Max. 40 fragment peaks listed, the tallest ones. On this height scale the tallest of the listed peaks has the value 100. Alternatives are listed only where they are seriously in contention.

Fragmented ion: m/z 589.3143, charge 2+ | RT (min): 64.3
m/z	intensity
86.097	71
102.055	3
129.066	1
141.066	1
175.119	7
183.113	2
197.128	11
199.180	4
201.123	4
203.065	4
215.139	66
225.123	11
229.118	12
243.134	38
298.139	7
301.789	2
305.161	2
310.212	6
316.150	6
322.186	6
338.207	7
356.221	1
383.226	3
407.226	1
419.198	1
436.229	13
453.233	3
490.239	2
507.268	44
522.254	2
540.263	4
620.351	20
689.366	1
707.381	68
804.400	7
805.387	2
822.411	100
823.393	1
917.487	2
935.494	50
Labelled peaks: y1 at 175.119, y2 at 322.186, y3 at 436.229, y4 at 507.268, y5 at 620.351, y6 at 707.381, y7 at 822.411, y8 at 935.494, b2 at 243.134, b3 at 356.221, y2-NH3 at 305.161, y4-NH3 at 490.239, y6-H2O at 689.366, y7-H2O at 804.400, y7-NH3 at 805.387, y8-H2O at 917.487, b2-H2O at 225.123, b3-H2O at 338.207, b4-H2O at 453.233, b5-H2O at 540.263, a1 at 102.055, a2 at 215.139, internal SL-H2O at 183.113, internal SL at 201.123, internal DS at 203.065, internal ID at 229.118, internal IDS-H2O at 298.139, internal IDS at 316.150, Imm-L/I at 86.097
Proposed peptide: ELIDSLANFR
Probability correct: 0.99
Other candidates: none
Modified residues: none
Calculated monoisotopic mass: 1176.6139 Da
Error: +0.1 ppm
Share of listed intensity explained: 94%
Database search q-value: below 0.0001
Protein: Uncharacterized protein (SMACR_03336, A0A8S8ZG01)
Species: Sordaria macrospora
Measured neutral mass: 1176.614 Da

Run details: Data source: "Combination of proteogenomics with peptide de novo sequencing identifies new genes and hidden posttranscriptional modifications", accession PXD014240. The sample was taken from Sordaria macrospora. Experimental condition: strain: R19027 (wild type); genotype: wild type; genome: PRJNA391581; material: mycelium; time: 7 days; medium: BMM liquid medium; method: trypsin digestion, pH 8. Digestion: trypsin.